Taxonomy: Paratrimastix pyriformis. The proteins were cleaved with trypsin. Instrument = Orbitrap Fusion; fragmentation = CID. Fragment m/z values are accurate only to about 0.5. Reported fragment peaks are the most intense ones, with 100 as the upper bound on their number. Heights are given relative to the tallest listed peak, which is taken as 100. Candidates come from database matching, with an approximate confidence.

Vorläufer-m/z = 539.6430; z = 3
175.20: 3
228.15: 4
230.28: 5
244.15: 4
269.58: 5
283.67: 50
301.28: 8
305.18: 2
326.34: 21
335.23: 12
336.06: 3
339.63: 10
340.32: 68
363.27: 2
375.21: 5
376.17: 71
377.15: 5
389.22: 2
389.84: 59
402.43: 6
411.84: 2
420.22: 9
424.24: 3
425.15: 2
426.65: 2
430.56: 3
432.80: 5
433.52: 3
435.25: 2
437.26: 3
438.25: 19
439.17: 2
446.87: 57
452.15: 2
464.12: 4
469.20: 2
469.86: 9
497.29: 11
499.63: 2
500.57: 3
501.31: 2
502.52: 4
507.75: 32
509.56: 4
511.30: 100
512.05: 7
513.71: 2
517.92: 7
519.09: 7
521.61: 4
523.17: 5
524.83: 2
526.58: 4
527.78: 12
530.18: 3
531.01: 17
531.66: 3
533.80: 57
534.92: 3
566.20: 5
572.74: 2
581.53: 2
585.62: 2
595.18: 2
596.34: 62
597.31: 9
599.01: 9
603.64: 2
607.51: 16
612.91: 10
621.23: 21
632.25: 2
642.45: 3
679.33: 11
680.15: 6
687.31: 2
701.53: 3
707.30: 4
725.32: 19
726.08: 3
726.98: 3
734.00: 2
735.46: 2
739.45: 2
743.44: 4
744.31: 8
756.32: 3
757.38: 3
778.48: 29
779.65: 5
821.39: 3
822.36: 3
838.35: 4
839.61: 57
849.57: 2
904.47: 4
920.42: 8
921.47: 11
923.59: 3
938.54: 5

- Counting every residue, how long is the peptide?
  Residue count: 10.

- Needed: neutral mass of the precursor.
  1615.907 Da = 3 × (m/z − 1.00728).

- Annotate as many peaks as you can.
  - 283.67: b3++
- 301.28: b1+
- 340.32: b4++
- 376.17: y1+
- 377.15: y1+ iso1
- 389.84: b5++
- 420.22: y5++ or b2-H2O+
- 438.25: b2+
- 439.17: b2+ iso1
- 446.87: b6++
- 469.86: y6++
- 511.30: b7++
- 531.01: b8-H2O++
- 533.80: parent-H2O+++
- 566.20: b3+
- 596.34: y3+
- 597.31: y3+ iso1
- 621.23: b9++
- 679.33: b4+
- 680.15: b4+ iso1
- 725.32: y4+
- 778.48: b5+
- 779.65: b5+ iso1
- 839.61: y5+
- 921.47: y6-NH3+
- 938.54: y6+

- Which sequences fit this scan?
    (tmt)-AHQLVNEGYK(tmt) (almost certain, 99%)

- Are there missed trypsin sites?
  None.